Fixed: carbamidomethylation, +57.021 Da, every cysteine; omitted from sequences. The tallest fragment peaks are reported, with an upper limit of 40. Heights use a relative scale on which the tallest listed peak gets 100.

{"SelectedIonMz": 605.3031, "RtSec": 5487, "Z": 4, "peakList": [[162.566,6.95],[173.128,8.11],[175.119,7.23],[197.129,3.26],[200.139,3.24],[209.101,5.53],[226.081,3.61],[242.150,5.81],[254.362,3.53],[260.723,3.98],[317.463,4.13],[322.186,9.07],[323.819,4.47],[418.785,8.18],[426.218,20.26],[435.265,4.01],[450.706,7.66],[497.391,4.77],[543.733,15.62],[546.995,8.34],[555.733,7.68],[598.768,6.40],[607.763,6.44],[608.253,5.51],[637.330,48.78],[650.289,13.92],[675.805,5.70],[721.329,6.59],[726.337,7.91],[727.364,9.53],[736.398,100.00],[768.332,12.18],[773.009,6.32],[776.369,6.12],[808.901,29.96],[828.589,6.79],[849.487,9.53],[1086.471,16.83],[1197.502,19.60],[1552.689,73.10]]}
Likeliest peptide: AHLLSDVIQNLQADSSHYHNR
Confidence: 0.99
Alternative assignments: none close
PTMs: none | Elemental formula: C103H160N34O34 | Theoretical neutral mass: 2417.1836 Da | Mass error: -0.1 ppm | Share of listed intensity explained: 70% | Bonds covered: 13 of 20 | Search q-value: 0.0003
Fragment ions: 736.398 is b7, 1552.689 is y13-NH3, 637.330 is b6, 426.218 is y3, 1197.502 is y10-NH3, 1086.471 is y9, 543.733 is y9^2, 849.487 is b8, 322.186 is b3, 726.337 is y5, 450.706 is y7^2, 175.119 is y1, 721.329 is y12^2, 607.763 is y10^2, 598.768 is y10-H2O^2, 776.369 is y13-H2O^2, 242.150 is int(IQ), 209.101 is b2, 435.265 is b4

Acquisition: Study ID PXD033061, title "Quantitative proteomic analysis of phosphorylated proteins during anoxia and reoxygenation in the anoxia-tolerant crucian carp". Material from Carassius carassius was analysed. Sample details: material: brain; extract: phosphopeptides (TiO2 enrichment). The digesting enzyme was trypsin. Source instrument: Q Exactive.